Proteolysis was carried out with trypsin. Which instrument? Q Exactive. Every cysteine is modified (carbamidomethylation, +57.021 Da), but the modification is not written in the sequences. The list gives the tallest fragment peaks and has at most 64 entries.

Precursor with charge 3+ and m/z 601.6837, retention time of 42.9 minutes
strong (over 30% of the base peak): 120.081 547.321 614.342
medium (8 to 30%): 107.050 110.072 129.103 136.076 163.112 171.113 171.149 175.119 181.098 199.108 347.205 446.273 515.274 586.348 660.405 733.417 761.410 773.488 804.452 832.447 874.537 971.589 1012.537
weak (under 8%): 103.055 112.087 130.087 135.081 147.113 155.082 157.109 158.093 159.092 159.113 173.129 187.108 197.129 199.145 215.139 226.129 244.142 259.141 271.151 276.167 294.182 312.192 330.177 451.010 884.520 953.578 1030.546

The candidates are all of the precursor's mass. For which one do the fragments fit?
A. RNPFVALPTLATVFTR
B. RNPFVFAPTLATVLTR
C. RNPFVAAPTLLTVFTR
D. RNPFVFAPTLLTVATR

D, i.e. RNPFVFAPTLLTVATR. b and y ion matches: 5 for A, 12 for B, 5 for C and 15 for D.

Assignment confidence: 0.99
Fragment matches:
* 120.081 = immonium F
* 614.342 = b5
* 547.321 = y5
* 660.405 = y6
* 804.452 = a7
* 832.447 = b7
* 971.589 = y9
* 761.410 = b6
* 175.119 = y1
* 181.098 = internal PT-H2O
* 874.537 = y8
* 773.488 = y7
* 586.348 = y11-H2O++
* 733.417 = a6
* 171.113 = internal VA
* 446.273 = y4
* 199.108 = internal PT
* 515.274 = b4
* 347.205 = y3
* 1012.537 = b9-H2O
* 271.151 = b2
* 259.141 = y2-NH3
* 294.182 = internal PTL-H2O
* 215.139 = internal TL
* 158.093 = y1-NH3
* 953.578 = y9-H2O
* 312.192 = internal PTL
* 197.129 = internal TL-H2O
* 1030.546 = b9
* 330.177 = y3-NH3
* 157.109 = y1-H2O
* 276.167 = y2
* 112.087 = immonium R-NH3